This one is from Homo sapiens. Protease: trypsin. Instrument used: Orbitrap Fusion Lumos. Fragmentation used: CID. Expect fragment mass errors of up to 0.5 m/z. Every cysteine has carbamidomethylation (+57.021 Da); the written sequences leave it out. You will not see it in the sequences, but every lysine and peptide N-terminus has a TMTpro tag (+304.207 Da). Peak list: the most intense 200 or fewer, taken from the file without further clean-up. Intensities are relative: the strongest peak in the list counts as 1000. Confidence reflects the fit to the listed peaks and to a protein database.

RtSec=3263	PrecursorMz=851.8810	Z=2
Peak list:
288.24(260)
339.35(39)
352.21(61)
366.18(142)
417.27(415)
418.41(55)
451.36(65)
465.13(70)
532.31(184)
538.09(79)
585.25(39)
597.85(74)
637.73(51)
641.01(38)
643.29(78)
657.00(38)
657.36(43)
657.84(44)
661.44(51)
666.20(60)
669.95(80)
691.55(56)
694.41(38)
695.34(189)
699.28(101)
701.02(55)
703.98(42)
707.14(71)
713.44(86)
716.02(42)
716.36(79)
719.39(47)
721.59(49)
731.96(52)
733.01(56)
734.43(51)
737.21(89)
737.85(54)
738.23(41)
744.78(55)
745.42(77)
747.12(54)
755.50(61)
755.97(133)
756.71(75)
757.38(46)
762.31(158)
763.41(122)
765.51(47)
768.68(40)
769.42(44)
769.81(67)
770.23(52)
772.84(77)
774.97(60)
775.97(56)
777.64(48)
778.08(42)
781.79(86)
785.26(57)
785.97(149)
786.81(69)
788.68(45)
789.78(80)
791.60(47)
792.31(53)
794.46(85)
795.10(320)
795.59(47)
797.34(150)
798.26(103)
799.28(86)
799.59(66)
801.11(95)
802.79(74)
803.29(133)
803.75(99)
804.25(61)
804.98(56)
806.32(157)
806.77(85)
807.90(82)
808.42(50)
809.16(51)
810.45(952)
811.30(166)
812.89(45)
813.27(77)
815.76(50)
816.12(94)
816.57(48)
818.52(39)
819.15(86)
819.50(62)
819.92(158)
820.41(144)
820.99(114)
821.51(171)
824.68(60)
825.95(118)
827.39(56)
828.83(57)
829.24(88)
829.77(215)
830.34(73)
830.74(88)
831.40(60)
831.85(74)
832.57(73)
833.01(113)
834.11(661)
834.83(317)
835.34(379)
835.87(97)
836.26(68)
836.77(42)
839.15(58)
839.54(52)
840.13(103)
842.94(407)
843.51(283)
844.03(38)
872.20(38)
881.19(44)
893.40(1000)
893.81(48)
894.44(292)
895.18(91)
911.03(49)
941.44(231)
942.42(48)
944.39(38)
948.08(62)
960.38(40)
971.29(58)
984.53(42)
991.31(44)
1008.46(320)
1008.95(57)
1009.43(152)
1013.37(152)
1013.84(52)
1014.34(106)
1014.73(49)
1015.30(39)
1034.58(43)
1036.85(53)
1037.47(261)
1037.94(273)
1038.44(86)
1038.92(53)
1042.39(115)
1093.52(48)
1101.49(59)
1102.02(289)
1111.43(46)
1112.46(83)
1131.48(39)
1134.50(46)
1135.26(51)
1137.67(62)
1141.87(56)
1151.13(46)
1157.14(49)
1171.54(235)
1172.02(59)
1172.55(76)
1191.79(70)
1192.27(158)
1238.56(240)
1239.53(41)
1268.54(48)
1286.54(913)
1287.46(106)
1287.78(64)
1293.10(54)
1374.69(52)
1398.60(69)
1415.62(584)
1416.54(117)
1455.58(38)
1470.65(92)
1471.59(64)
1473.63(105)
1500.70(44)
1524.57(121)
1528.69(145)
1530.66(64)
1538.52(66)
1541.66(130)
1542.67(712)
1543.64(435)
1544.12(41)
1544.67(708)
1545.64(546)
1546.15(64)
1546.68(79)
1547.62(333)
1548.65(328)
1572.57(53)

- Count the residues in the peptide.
  Residues: 11.

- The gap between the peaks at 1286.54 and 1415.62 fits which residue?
  Gap of 129.08 observed, consistent with residue mass 129.04 for glutamate (E).

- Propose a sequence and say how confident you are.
  * CTEDMTEDELR | very high, 99%

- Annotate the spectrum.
  893.40 y(7); 810.45 b(4); 1286.54 b(8); 1415.62 b(9); 417.27 y(3); 842.94 precursor-H2O²⁺; 1008.46 y(8); 288.24 y(2); 1238.56 y(10); 1171.54 b(7); 941.44 b(5); 695.34 b(3); 532.31 y(4); 811.30 b(4)+i; 762.31 y(6); 1528.69 b(10); 1416.54 b(9)+i; 1042.39 b(6); 1287.46 b(8)+i; 745.42 y(6)-NH3; 418.41 y(3)+i; 792.31 b(4)-H2O; 661.44 y(5); 1268.54 b(8)-H2O; 942.42 b(5)+i; 1239.53 y(10)+i

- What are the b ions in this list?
  b3, b4, b5, b6, b7, b8, b9 and b10.